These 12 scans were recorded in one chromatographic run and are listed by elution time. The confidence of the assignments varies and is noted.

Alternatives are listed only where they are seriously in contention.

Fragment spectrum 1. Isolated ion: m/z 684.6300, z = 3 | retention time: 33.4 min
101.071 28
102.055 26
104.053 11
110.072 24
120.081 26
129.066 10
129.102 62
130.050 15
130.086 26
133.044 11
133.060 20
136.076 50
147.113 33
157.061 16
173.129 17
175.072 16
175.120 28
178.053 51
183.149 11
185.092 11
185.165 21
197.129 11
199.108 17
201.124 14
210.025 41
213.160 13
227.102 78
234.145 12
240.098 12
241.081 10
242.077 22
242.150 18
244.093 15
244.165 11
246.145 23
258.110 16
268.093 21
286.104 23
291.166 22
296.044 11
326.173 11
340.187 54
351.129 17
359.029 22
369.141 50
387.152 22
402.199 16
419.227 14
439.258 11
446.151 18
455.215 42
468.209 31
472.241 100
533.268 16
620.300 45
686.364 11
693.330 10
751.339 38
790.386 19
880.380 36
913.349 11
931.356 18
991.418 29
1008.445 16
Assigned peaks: y1 +K (147.11) | y2 +S (234.15) | y3 +G (291.17) | y4 +Q (419.23) | y5 +N (533.27) | y6 +S (620.30) | y7 +M (751.34) | y8 +E (880.38) | y9 +Q (1008.45) | b2 +(ac)-DQ (286.10) | b3 +T (387.15) | b8 (931.36) | y1-H2O (129.10) | y1-NH3 (130.09) | y4-NH3 (402.20) | y9-NH3 (991.42) | b2-H2O (268.09) | b3-H2O (369.14) | b4-H2O (468.21) | b8-H2O (913.35) | a1 (130.05) | a2 (258.11) | internal-SDNE (446.15) | Q immonium (101.07) | E immonium (102.06) | M immonium (104.05)
Best match: (ac)-DQTVSDNELQEMSNQGSK
ID confidence: very high, 99%
Formula: C80H130N24O37S
Share of listed intensity explained: 42%
Backbone bonds with an ion: 12 of 17

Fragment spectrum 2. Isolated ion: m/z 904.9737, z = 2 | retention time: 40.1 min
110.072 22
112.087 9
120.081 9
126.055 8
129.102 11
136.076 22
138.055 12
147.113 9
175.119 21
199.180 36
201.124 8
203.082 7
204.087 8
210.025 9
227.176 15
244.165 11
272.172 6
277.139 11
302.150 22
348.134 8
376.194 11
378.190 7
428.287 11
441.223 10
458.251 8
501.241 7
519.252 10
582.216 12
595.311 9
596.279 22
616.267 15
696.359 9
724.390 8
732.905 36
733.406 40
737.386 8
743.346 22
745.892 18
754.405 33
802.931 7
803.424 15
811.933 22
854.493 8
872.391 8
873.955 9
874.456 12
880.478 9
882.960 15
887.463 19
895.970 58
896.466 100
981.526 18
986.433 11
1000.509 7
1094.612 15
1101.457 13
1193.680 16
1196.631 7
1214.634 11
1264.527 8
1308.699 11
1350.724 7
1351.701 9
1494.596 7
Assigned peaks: y2 +PW (302.15) | y3 +R (458.25) | y4 +H (595.31) | y5 +T (696.36) | y7 +AL (880.48) | y8 +T (981.53) | y9 +I (1094.61) | y10 +V (1193.68) | y11 +D (1308.70) | y12++ +R (732.91) | b4 (501.24) | b5 +D (616.27) | b9 (1000.51) | b11 +LT (1214.63) | b12 +H (1351.70) | b13++ +R (754.41) | b14++ +P (802.93) | y3-NH3 (441.22) | y12-NH3++ (724.39) | b11-H2O (1196.63) | b13-NH3++ (745.89) | precursor-H2O++ (895.97) | precursor-NH3++ (896.47) | H immonium (110.07) | R-NH3 immonium (112.09) | y12++ iso1 (733.41)
Best match: QTDRDVITALTHRPW
ID confidence: very high, 99%
Formula: C79H125N25O24
Share of listed intensity explained: 52%
Backbone bonds with an ion: 12 of 14

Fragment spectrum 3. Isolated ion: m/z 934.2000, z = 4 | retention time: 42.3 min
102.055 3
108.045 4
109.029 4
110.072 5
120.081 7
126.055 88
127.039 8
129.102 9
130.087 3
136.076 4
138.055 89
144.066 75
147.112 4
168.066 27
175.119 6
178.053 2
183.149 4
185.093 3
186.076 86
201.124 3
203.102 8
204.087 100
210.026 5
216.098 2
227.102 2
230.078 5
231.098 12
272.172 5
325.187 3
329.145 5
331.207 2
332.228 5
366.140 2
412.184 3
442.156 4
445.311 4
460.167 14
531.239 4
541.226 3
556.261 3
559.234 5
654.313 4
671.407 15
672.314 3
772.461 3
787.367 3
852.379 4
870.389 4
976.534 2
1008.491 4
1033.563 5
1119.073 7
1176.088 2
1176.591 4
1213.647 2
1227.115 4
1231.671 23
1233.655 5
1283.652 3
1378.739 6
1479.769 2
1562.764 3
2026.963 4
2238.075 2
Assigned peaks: y1 +K (147.11) | y3 +GK (332.23) | y4 +I (445.31) | y6 +PE (671.41) | y7 +T (772.46) | y9 +GF (976.53) | y10 +G (1033.56) | y12 +PT (1231.67) | y13 +F (1378.74) | y14 +T (1479.77) | y19 (2026.96) | y21++ +PI (1119.07) | y22++ +N (1176.09) | b1 +(ac)-T (144.07) | y1-H2O (129.10) | y1-NH3 (130.09) | y12-H2O (1213.65) | internal-TGG (216.10) | internal-NPI (325.19) | internal-NDV (329.15) | internal-TEND (460.17) | internal-PISEE (556.26) | E immonium (102.06) | H immonium (110.07) | F immonium (120.08) | y22++ iso1 (1176.59)
Best match: (ac)-THGDASTENDVLTNPISEETTTFPTGGFTPEIGKK
ID confidence: high, 90%
Formula: C161H249N41O61
Share of listed intensity explained: 29%
Backbone bonds with an ion: 14 of 34

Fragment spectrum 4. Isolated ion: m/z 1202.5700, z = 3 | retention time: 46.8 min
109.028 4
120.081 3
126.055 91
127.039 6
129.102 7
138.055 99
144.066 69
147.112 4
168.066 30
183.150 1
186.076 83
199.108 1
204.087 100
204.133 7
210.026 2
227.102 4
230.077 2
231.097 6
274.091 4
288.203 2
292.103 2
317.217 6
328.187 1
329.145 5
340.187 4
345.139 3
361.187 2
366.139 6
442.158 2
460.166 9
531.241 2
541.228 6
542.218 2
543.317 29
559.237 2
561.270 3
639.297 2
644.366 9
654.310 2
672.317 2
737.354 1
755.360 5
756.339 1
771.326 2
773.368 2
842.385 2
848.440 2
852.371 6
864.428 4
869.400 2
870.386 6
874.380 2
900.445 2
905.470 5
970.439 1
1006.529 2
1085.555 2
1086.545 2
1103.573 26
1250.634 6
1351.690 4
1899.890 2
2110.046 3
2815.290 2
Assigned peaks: y1 +K (147.11) | y2 +G (204.13) | y3 +I (317.22) | y5 +PE (543.32) | y6 +T (644.37) | y8 +GF (848.44) | y9 +G (905.47) | y10 +T (1006.53) | y11 +P (1103.57) | y12 +F (1250.63) | y13 +T (1351.69) | b1 +(ac)-T (144.07) | b27 (2815.29) | y1-H2O (129.10) | y11-H2O (1085.56) | y11-NH3 (1086.55) | internal-DVL (328.19) | internal-NDV (329.15) | internal-PEI (340.19) | internal-TEN (345.14) | internal-TEND (460.17) | internal-PTGGFT (561.27) | F immonium (120.08)
Best match: (ac)-THGDASTENDVLTNPISEETTTFPTGGFTPEIGK
ID confidence: high, 90%
Formula: C155H237N39O60
Share of listed intensity explained: 29%
Backbone bonds with an ion: 13 of 33

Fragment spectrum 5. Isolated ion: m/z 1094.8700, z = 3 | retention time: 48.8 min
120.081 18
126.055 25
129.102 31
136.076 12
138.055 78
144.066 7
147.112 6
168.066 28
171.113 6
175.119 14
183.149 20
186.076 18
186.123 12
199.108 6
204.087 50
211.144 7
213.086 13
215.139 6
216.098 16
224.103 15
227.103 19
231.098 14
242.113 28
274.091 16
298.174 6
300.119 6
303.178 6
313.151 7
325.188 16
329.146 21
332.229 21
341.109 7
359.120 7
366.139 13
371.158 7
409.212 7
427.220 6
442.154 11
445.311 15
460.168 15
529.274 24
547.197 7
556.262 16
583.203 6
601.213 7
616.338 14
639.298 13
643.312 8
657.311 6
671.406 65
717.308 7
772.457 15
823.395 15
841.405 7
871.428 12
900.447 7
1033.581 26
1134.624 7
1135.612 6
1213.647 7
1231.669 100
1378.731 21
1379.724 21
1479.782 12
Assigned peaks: y1 +K (147.11) | y3 +GK (332.23) | y4 +I (445.31) | y6 +PE (671.41) | y7 +T (772.46) | y10 +GGF (1033.58) | y11 +T (1134.62) | y12 +P (1231.67) | y12++ (616.34) | y13 +F (1378.73) | y14 +T (1479.78) | b7 (717.31) | y1-H2O (129.10) | y12-H2O (1213.65) | b3-H2O (242.11) | b4-H2O (371.16) | b6-NH3 (601.21) | internal-TGG (216.10) | internal-PIS (298.17) | internal-PTGG (313.15) | internal-NDV (329.15) | internal-END-H2O (341.11) | internal-END (359.12) | internal-LTN(deam)P (427.22) | internal-TEND (460.17) | internal-PISEE (556.26) | internal-PISEET (657.31) | F immonium (120.08) | y13 iso1 (1379.72)
Best match: ASTENDVLTN(deam)PISEETTTFPTGGFTPEIGKK
ID confidence: moderate, 75%
Not ruled out: ASTENDVLTNPISEETTTFPTGGFTPEIGKK isolated at M+1 - very low, 10%; anything else - very low, 15%

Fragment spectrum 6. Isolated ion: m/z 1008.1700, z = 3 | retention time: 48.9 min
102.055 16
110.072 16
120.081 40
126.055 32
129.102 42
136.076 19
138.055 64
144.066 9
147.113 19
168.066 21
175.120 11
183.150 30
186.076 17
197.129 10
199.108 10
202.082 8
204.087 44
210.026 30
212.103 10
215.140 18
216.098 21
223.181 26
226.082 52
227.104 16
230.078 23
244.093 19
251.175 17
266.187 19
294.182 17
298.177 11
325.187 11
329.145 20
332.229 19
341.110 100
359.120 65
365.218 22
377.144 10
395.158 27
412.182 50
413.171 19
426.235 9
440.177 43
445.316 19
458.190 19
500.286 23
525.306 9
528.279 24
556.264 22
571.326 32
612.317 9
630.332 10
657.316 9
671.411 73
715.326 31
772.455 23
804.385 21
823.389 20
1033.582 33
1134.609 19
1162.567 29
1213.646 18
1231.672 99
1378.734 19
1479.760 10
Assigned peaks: y1 +K (147.11) | y3 +GK (332.23) | y4 +I (445.32) | y6 +PE (671.41) | y7 +T (772.46) | y10 +GGF (1033.58) | y11 +T (1134.61) | y12 +P (1231.67) | y13 +F (1378.73) | b2 +EN (244.09) | b3 +D (359.12) | b4 +V (458.19) | y1-H2O (129.10) | y12-H2O (1213.65) | b2-H2O (226.08) | b3-H2O (341.11) | b4-H2O (440.18) | a1 (102.06) | a2 (216.10) | internal-LT-H2O (197.13) | internal-PT (199.11) | internal-ND-CO (202.08) | internal-NP (212.10) | internal-LT (215.14) | internal-PE (227.10) | internal-ND (230.08) | internal-PIS (298.18) | internal-NPI (325.19) | internal-NDV (329.15) | internal-LTNP (426.24) | internal-PEIGK (525.31) | internal-PISEE (556.26) | F immonium (120.08)
Best match: ENDVLTNPISEETTTFPTGGFTPEIGKK
ID confidence: high, 90%
Formula: C133H208N32O48
Share of listed intensity explained: 57%
Backbone bonds with an ion: 12 of 27

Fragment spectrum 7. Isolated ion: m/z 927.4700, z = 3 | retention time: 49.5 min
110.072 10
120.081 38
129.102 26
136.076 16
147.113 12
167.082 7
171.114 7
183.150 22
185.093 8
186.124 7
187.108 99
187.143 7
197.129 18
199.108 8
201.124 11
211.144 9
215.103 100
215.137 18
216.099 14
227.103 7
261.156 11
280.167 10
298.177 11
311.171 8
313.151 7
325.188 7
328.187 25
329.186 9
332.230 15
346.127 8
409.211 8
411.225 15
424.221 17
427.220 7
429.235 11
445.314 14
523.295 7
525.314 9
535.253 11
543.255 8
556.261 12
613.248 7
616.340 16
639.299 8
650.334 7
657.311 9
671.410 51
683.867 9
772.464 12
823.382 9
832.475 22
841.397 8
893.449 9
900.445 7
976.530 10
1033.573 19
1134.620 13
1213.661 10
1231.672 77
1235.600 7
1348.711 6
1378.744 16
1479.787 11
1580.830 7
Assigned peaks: y1 +K (147.11) | y3 +GK (332.23) | y4 +I (445.31) | y6 +PE (671.41) | y7 +T (772.46) | y10 +GGF (1033.57) | y11 +T (1134.62) | y12 +P (1231.67) | y12++ (616.34) | y13 +F (1378.74) | y14 +T (1479.79) | y15 +T (1580.83) | b2 +DV (215.10) | b3 +L (328.19) | b4 +T (429.24) | y1-H2O (129.10) | y12-H2O (1213.66) | b4-H2O (411.23) | a2 (187.11) | internal-IG (171.11) | internal-PI-CO (183.15) | internal-GK (186.12) | internal-PT (199.11) | internal-IS (201.12) | internal-PI (211.14) | internal-TGG (216.10) | internal-PE (227.10) | internal-PIS-H2O (280.17) | internal-PIS (298.18) | internal-PTGG (313.15) | internal-SEE (346.13) | internal-LTN(deam)P (427.22) | internal-PISEE (556.26) | internal-PISEET (657.31) | F immonium (120.08)
Best match: DVLTN(deam)PISEETTTFPTGGFTPEIGKK
ID confidence: moderate, 70%
Not ruled out: DVLTNPISEETTTFPTGGFTPEIGKK isolated at M+1 - very low, 30%

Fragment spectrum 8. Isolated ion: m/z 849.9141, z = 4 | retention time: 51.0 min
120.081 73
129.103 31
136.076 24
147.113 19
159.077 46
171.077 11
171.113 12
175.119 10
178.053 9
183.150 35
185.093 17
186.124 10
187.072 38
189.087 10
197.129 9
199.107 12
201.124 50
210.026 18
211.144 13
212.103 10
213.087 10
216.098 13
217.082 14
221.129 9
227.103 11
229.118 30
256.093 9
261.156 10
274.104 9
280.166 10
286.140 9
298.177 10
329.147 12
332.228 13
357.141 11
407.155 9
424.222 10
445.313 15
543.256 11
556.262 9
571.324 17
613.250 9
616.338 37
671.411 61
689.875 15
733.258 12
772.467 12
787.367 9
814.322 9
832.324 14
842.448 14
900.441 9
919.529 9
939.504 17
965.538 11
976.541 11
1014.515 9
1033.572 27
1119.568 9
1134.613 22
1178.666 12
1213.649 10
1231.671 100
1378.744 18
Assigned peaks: y1 +K (147.11) | y3 +GK (332.23) | y4 +I (445.31) | y6 +PE (671.41) | y7 +T (772.47) | y8 +F (919.53) | y9 +G (976.54) | y10 +G (1033.57) | y11 +T (1134.61) | y12 +P (1231.67) | y12++ (616.34) | y13 +F (1378.74) | y13++ (689.88) | b2 +DA (187.07) | b3 +S (274.10) | b7 (733.26) | b8 +V (832.32) | y1-H2O (129.10) | y12-H2O (1213.65) | b3-H2O (256.09) | b4-H2O (357.14) | b8-H2O (814.32) | a2 (159.08) | internal-ST-H2O (171.08) | internal-IG (171.11) | internal-PI-CO (183.15) | internal-GK (186.12) | internal-ST (189.09) | internal-PT (199.11) | internal-IS (201.12) | internal-PI (211.14) | internal-NP (212.10) | internal-TN (216.10) | internal-SE (217.08) | internal-PE (227.10) | internal-PIS-H2O (280.17) | internal-PIS (298.18) | internal-NDV (329.15) | internal-PISEE (556.26) | F immonium (120.08)
Best match: DASTENDVLTNPISEETTTFPTGGFTPEIGKK
ID confidence: high, 90%
Formula: C147H230N36O56
Share of listed intensity explained: 74%
Backbone bonds with an ion: 15 of 31

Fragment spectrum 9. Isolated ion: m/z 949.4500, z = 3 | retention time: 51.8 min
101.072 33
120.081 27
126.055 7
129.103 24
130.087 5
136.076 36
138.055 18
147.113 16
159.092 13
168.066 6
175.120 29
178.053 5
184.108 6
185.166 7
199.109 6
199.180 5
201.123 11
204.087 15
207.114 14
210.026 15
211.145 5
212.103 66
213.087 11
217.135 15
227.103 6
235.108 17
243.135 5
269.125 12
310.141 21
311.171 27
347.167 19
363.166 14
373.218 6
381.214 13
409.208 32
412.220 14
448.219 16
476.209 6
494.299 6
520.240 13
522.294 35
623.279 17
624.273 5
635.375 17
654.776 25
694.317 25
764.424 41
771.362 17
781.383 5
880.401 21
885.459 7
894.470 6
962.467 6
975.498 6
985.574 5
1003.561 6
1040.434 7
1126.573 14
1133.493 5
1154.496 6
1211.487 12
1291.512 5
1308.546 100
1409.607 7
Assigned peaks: y1 +R (175.12) | y3 +GD (347.17) | y4 +E (476.21) | y5 +F (623.28) | y6 +A (694.32) | y7 +W (880.40) | y8 +C(cam) (1040.43) | y10 +GN (1211.49) | y11 +P (1308.55) | y11++ (654.78) | y12 +T (1409.61) | b2 +YA (235.11) | b3 +Q (363.17) | b7 (771.36) | b10 +ILE (1126.57) | y11-NH3 (1291.51) | a2 (207.11) | internal-PN-CO (184.11) | internal-TP (199.11) | internal-VT (201.12) | internal-PN (212.10) | internal-PD (213.09) | internal-EP (227.10) | internal-LE (243.14) | internal-PGN (269.13) | internal-PPD (310.14) | internal-PNV (311.17) | internal-PPDV (409.21) | internal-PNVT (412.22) | internal-PPDVI (522.29) | internal-PPDVIL (635.38) | Q immonium (101.07) | F immonium (120.08) | Y immonium (136.08) | W immonium (159.09)
Best match: YAQPPDVILEPNVTPGNC(cam)WAFEGDR isolated at M+1
ID confidence: high, 90%
Formula: C127H185N33O40S
Share of listed intensity explained: 71%
Backbone bonds with an ion: 14 of 24

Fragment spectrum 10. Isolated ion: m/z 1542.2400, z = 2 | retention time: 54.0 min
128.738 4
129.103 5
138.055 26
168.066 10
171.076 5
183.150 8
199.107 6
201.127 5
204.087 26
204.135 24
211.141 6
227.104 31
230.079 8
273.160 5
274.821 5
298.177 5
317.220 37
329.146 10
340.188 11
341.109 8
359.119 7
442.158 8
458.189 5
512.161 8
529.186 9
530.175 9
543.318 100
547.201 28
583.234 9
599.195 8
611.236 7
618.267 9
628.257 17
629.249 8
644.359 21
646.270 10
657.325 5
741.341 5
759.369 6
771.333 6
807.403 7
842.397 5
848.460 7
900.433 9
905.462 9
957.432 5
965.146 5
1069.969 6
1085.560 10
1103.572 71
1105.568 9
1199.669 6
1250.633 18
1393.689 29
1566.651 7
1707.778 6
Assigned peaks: y2 +GK (204.14) | y3 +I (317.22) | y5 +PE (543.32) | y6 +T (644.36) | y8 +GF (848.46) | y9 +G (905.46) | y11 +PT (1103.57) | y12 +F (1250.63) | b5 (547.20) | b6 +V (646.27) | y1-H2O (129.10) | y11-H2O (1085.56) | b2-H2O (171.08) | b5-H2O (529.19) | b5-NH3 (530.18) | b6-H2O (628.26) | b6-NH3 (629.25) | b7-H2O (741.34) | b8-H2O (842.40) | b9-NH3 (957.43) | internal-PT (199.11) | internal-PE (227.10) | internal-ND (230.08) | internal-PIS (298.18) | internal-NDV (329.15) | internal-PEI (340.19) | internal-END-H2O (341.11) | internal-END (359.12) | internal-ENDV (458.19)
Best match: STENDVLTNPISEETTTFPTGGFTPEIGK isolated at M+1
ID confidence: high, 85%
Not ruled out: STENDVLTN(deam)PISEETTTFPTGGFTPEIGK - very low, 5%
Formula: C134H208N32O51
Share of listed intensity explained: 67%
Backbone bonds with an ion: 10 of 28

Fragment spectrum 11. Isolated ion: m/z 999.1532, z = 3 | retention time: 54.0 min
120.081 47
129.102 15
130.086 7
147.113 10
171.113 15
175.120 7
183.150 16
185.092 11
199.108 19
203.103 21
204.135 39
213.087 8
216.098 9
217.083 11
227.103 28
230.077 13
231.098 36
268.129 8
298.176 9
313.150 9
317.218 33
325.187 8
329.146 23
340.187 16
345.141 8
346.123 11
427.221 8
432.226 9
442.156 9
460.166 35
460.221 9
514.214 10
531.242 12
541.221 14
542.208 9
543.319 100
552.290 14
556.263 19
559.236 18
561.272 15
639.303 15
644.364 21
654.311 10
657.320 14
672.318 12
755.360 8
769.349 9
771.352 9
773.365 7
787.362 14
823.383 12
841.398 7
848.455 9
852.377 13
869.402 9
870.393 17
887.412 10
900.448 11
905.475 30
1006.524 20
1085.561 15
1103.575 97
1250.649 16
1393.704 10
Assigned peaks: y1 +K (147.11) | y2 +G (204.14) | y3 +I (317.22) | y5 +PE (543.32) | y6 +T (644.36) | y8 +GF (848.46) | y9 +G (905.48) | y10 +T (1006.52) | y11 +P (1103.58) | y11++ (552.29) | y12 +F (1250.65) | b2 +TE (231.10) | b3 +N (345.14) | b4 +D (460.17) | b5 +V (559.24) | b6 +L (672.32) | b7 +T (773.37) | b8 +N (887.41) | y1-H2O (129.10) | y1-NH3 (130.09) | y11-H2O (1085.56) | b2-H2O (213.09) | b4-H2O (442.16) | b5-H2O (541.22) | b5-NH3 (542.21) | b6-H2O (654.31) | b7-H2O (755.36) | b8-H2O (869.40) | b8-NH3 (870.39) | a2 (203.10) | a5 (531.24) | internal-IG (171.11) | internal-PT (199.11) | internal-TN (216.10) | internal-SE (217.08) | internal-PE (227.10) | internal-ND (230.08) | internal-PIS (298.18) | internal-TNP (313.15) | internal-NPI (325.19) | internal-NDV (329.15) | internal-PEI (340.19) | internal-SEE (346.12) | internal-PISE (427.22) | internal-PTGGF (460.22) | internal-PISEE (556.26) | F immonium (120.08)
Best match: TENDVLTNPISEETTTFPTGGFTPEIGK
ID confidence: very high, 99%
Formula: C131H203N31O49
Share of listed intensity explained: 83%
Backbone bonds with an ion: 17 of 27

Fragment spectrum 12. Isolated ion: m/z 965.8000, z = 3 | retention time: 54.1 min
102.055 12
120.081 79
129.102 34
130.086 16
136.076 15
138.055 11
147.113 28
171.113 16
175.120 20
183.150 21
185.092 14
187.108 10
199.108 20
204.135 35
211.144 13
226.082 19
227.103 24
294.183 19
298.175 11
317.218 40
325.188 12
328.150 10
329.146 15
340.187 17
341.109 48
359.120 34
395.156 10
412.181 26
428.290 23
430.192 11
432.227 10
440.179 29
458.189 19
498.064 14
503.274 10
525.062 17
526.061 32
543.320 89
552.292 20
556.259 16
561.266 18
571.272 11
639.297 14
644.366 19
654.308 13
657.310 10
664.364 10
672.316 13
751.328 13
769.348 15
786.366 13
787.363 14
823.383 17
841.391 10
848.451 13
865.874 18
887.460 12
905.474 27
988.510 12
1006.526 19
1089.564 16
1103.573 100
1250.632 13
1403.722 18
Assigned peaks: y1 +K (147.11) | y2 +G (204.14) | y3 +I (317.22) | y5 +PE (543.32) | y6 +T (644.37) | y8 +GF (848.45) | y9 +G (905.47) | y10 +T (1006.53) | y11 +P (1103.57) | y11++ (552.29) | y12 +F (1250.63) | b3 +END (359.12) | b4 +V (458.19) | b5 +L (571.27) | b6 +T (672.32) | b7 +N (786.37) | y1-H2O (129.10) | y1-NH3 (130.09) | y2-NH3 (187.11) | y9-H2O (887.46) | y10-H2O (988.51) | b2-H2O (226.08) | b3-H2O (341.11) | b4-H2O (440.18) | b6-H2O (654.31) | a1 (102.06) | a4 (430.19) | internal-IG (171.11) | internal-PI-CO (183.15) | internal-PT (199.11) | internal-PI (211.14) | internal-PE (227.10) | internal-PIS (298.18) | internal-NPI (325.19) | internal-TPE (328.15) | internal-NDV (329.15) | internal-PEI (340.19) | internal-PISEE (556.26) | internal-PTGGFT (561.27) | internal-PISEET (657.31) | F immonium (120.08) | b7 iso1 (787.36)
Best match: ENDVLTNPISEETTTFPTGGFTPEIGK isolated at M+1
ID confidence: low, 55%
Not ruled out: ENDVLTN(deam)PISEETTTFPTGGFTPEIGK - very low, 35%

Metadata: The sample was obtained from Homo sapiens. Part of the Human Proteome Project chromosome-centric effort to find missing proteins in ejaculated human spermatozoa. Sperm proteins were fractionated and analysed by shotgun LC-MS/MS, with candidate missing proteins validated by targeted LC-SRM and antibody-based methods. The sample: material: ejaculated spermatozoa. Ion dissociation was performed by HCD.